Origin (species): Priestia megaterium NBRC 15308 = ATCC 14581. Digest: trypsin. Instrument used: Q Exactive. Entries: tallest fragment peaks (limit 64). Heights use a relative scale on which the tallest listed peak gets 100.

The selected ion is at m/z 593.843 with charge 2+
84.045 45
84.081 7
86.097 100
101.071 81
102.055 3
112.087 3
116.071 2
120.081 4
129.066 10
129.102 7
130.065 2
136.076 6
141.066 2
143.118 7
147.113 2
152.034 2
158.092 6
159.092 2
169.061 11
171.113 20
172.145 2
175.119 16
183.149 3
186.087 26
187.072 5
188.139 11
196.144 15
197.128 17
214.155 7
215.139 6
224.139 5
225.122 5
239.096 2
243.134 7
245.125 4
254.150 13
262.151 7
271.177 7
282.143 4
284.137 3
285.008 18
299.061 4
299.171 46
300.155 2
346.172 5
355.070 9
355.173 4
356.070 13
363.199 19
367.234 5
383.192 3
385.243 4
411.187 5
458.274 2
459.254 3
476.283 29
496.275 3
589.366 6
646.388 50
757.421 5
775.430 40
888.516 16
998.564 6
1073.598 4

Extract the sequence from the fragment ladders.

Neutral precursor mass: 1185.671 Da, from m/z 593.843 at charge 2+.

y ions, from the C-terminus, starting at water plus a proton (19.018):
y1 175.119: +156.101 = R
y2 262.151: +87.032 = S
y3 363.199: +101.048 = T
y4 476.283: +113.084 = L/I
y5 589.366: +113.083 = L/I
y6 646.388: +57.022 = G
y7 775.430: +129.042 = E
y8 888.516: +113.086 = L/I
y10 1073.598: +185.082 = a gap (could be A + N, or G + Q, in either order)
End of the y ladder to MH+: 113.08 = L/I

b series, read from the N-terminus, beginning at a proton (1.007):
b2 171.113: +170.106 = a gap (could be A + V, or G + L/I, in either order)
b3 299.171: +128.058 = Q

b 171.113 plus y 1073.598 differs from the neutral mass plus two protons by 57.03 = G

Peptide: IGQIEGIITSR | calculated mass: 1185.672 Da. The steps do not tell L from I, so the letters chosen there are not shown by the ladders.

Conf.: firm
Identified fragments:
86.10  imm. L/I
101.07  imm. Q
646.39  y6
299.17  b3
84.05  imm. E-H2O
775.43  y7
476.28  y4
186.09  int(GQ)
171.11  b2
363.20  y3
197.13  int(IT-H2O)
888.52  y8
175.12  y1
169.06  int(EG-H2O)
143.12  a2
271.18  a3
262.15  y2
243.13  int(IE)
998.56  y9-H2O
158.09  y1-NH3
589.37  y5
215.14  int(IT)
757.42  y7-H2O
225.12  int(IE-H2O)
346.17  y3-NH3
187.07  int(EG)
282.14  b3-NH3
1073.60  y10
385.24  int(GIIT)
245.13  y2-NH3
102.06  imm. E
459.25  y4-NH3
112.09  imm. R-NH3
300.16  int(IEG)
458.27  y4-H2O